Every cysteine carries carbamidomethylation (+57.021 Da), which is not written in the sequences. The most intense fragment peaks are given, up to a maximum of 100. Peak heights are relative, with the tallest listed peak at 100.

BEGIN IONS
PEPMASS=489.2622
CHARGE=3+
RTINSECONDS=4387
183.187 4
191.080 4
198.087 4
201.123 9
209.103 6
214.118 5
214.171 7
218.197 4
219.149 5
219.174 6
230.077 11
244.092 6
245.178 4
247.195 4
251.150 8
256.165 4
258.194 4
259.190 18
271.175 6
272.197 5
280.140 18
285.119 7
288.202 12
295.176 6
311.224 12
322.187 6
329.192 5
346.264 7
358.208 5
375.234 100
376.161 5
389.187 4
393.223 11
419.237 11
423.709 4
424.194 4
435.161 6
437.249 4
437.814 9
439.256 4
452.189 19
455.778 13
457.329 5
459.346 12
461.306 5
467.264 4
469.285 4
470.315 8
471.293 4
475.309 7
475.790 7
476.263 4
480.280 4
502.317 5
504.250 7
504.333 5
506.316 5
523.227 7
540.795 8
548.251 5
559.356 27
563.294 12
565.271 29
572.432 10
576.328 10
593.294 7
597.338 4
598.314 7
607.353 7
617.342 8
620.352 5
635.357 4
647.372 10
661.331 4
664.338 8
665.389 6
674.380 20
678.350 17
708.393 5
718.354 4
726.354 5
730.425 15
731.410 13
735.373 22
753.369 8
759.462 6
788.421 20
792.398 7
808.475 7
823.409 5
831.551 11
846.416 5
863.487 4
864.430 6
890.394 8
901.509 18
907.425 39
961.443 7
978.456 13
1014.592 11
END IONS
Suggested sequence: [+43.0058]-EAAHLLNDALSIR [confident]
Modifications: carbamylation on the N-terminus
Precursor mass error: -2.5 ppm
Share of listed intensity explained: 49%
From protein: Kinesin light chain 4 (KLC4, Q9NSK0)
Residues: 271-283
Species: Homo sapiens
Peak identities: y3+ at 375.234; b8+ at 907.425; b5+ at 565.271; y5+ at 559.356; y6+ at 674.380; y7+ at 788.421; b4+ at 452.189; y8+ at 901.509; int. AAH at 280.140; b6+ at 678.350; b9+ at 978.456; y2+ at 288.202; y9+ at 1014.592; int. ND at 230.077; int. AAHL at 393.223; y12++ at 647.372; y10++ at 576.328; int. LS at 201.123; b8-NH3+ at 890.394; int. HL at 251.150; b7+ at 792.398; b9-NH3+ at 961.443; b2+ at 244.092; int. AH at 209.103; y2-NH3+ at 271.175; int. AHL at 322.187; y3-NH3+ at 358.208; a4+ at 424.194; y4-NH3+ at 471.293

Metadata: Species: Homo sapiens. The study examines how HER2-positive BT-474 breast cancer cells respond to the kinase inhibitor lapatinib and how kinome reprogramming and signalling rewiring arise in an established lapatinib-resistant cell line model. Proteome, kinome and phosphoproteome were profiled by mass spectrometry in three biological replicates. Experimental condition: strain: BT-474; material: cultured breast cancer cells; extract: full proteome, hydrophilic strong anion exchange fractionation; fraction: 9. The peptides come from proteins digested with trypsin. Precursors were fragmented using HCD.